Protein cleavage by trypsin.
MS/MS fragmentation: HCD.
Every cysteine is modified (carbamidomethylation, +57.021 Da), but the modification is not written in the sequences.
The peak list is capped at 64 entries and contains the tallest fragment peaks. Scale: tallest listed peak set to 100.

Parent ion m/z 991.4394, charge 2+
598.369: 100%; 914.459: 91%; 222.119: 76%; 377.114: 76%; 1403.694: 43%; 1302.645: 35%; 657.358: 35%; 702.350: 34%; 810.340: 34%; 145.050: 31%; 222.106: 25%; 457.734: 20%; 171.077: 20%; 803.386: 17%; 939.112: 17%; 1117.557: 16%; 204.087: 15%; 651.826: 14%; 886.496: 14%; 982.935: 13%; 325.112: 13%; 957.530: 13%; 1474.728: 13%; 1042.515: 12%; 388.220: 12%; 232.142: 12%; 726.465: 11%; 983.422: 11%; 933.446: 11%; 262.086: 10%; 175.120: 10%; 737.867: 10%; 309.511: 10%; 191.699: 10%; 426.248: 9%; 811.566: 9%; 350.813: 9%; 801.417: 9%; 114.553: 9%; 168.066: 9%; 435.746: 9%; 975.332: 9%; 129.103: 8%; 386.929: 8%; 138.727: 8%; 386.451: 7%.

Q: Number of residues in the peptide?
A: Length: 18 residues.

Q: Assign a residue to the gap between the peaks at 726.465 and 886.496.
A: Here the gap is 160.031, a match for cysteine (C) with carbamidomethylation with its residue mass of 160.031.

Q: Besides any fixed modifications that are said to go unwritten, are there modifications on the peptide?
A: No, there is none to report.

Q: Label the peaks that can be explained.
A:
ion	m/z
y6	598.369
b3	377.114
y13	1403.694
y12	1302.645
y13^2	702.350
y15^2	803.386
y10	1117.557
y12^2	651.826
y8	886.496
parent-17^2	982.935
y9	957.530
y14	1474.728
y2	232.142
y7	726.465
b2	262.086
y1	175.120
y14^2	737.867

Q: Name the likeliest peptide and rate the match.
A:
- TCDMATGQCACKPGVIGR, 0.99